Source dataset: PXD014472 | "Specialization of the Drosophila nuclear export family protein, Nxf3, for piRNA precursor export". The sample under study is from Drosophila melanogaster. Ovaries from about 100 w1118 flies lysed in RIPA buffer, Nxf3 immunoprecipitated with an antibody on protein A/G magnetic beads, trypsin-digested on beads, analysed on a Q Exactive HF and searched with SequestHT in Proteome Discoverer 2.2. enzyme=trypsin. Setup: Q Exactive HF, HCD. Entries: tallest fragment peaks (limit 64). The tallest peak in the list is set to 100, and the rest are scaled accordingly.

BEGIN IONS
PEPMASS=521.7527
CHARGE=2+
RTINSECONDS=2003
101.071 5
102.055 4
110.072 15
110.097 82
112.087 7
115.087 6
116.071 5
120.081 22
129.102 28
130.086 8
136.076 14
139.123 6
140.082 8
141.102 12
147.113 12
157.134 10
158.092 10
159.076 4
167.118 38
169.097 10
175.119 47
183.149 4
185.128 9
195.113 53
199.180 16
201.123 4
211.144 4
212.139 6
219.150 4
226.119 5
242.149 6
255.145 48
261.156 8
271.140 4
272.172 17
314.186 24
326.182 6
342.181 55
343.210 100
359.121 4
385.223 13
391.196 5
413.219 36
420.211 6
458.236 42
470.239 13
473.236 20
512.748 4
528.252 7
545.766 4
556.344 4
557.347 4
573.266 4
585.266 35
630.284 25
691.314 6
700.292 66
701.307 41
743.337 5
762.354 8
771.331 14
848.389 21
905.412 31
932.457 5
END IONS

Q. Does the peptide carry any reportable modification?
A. Yes, as follows: deamidation on Q7.

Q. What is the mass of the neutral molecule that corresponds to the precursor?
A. The expression (m/z − 1.00728) × 2 evaluates to 1041.491 Da.

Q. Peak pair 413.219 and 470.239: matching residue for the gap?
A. The spacing comes out at 57.020. That corresponds to glycine (G), residue mass 57.021.

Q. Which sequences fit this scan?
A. NGQIGDQ(+0.98)GPR (good, 85%); or something else (speculative, 15%)

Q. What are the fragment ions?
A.
y1	175.119
y2	272.172
y4	458.236
y5	573.266
y6	630.284
b4	413.219
b5	470.239
b6	585.266
b8	771.331
y1-NH3	158.092
y2-NH3	255.145
a4	385.223
a8	743.337
precursor-H2O^2+	512.748
int. GDQ(+0.98)G	359.121
imm. Q	101.071
imm. R-NH3	112.087

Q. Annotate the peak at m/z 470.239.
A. Ion b5 is the peak at m/z 470.239: the first 5 residues (NGQIG), charge 1+.